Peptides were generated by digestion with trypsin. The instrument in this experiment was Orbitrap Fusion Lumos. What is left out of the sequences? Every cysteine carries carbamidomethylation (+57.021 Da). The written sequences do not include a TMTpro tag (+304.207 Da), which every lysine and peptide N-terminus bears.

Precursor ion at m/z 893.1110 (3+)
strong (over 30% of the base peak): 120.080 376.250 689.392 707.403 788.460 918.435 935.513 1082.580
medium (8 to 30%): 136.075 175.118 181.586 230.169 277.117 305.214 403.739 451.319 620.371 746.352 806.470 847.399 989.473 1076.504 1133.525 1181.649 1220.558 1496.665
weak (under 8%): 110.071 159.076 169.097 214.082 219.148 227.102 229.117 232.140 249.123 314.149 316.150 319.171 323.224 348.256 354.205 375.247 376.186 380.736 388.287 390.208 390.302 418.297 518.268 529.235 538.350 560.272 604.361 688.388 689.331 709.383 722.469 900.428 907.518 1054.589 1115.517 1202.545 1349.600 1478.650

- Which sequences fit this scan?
  1. APFSVEFVFESGSAATGGNQASGR (firm, 99%)

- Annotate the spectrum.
  935.513 = b6, 689.392 = b4-H2O, 120.080 = imm(F), 707.403 = b4, 1082.580 = b7, 376.250 = b1, 788.460 = b5-H2O, 918.435 = y10, 847.399 = y9, 1220.558 = y14, 1133.525 = y13, 806.470 = b5, 746.352 = y8, 620.371 = b3, 989.473 = y11, 175.118 = y1, 305.214 = tag ion, 1496.665 = y16, 1181.649 = b8, 1076.504 = y12, 277.117 = internal-EF, 1349.600 = y15, 319.171 = y3, 249.123 = internal-EF-CO, 229.117 = internal-VE, 689.331 = y7, 390.208 = y4, 1202.545 = y14-H2O, 348.256 = a1, 232.140 = y2, 907.518 = a6, 1054.589 = a7, 1478.650 = y16-H2O, 900.428 = y10-H2O, 316.150 = internal-SVE, 1115.517 = y13-H2O, 376.186 = internal-VEF, 518.268 = y5, 560.272 = internal-PFSVE, 159.076 = internal-SA

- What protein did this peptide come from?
  Mannosyl-oligosaccharide glucosidase (Mogs, Q80UM7), residues 325 to 348.

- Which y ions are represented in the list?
  y1, y2, y3, y4, y5, y7, y8, y9, y10, y11, y12, y13, y14, y15 and y16.

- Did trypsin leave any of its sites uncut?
  Missed cleavages: none.